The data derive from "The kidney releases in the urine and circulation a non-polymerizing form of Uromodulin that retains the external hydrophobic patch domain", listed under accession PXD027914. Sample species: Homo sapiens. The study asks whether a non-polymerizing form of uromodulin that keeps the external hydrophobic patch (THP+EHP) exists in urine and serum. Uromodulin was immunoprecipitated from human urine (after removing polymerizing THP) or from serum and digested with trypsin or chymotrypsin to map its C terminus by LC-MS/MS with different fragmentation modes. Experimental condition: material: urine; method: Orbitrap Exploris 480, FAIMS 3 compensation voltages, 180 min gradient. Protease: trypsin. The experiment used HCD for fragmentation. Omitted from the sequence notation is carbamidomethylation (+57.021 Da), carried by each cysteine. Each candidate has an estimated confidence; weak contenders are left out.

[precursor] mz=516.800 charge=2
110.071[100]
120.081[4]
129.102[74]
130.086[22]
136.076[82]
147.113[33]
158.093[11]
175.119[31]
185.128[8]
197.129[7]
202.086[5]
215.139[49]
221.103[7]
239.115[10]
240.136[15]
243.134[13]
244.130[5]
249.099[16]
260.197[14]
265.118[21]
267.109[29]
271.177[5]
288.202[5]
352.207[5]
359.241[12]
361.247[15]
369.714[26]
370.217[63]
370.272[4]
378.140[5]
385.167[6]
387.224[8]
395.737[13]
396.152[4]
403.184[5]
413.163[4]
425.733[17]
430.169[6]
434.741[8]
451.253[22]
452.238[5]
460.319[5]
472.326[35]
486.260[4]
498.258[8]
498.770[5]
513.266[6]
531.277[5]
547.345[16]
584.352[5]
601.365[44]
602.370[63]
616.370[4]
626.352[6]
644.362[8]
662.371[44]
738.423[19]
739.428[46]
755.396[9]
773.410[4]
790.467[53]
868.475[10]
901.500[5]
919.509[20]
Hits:
* LEKDSVTLK	confident
Modified residues: none; Monoisotopic mass: 1031.5863 Da; Explained intensity: 37%; Neutral mass: 1031.585 Da; Order taken from the database: none
Marked peaks: y1 +K (147.113); y2 +L (260.197); y3 +T (361.247); y4 +V (460.319); y5 +S (547.345); y6 +D (662.371); y7 +K (790.467); y7++ (395.737); y8 +E (919.509); b2 +LE (243.134); b4 +KD (486.260); b7 +SVT (773.410); y1-H2O (129.102); y1-NH3 (130.086); y6-H2O (644.362); y7-NH3++ (387.224); y8-H2O (901.500); y8-H2O++ (451.253); b7-H2O (755.396); b8-H2O (868.475); b8-H2O++ (434.741); a2 (215.139); int DSVT (403.184)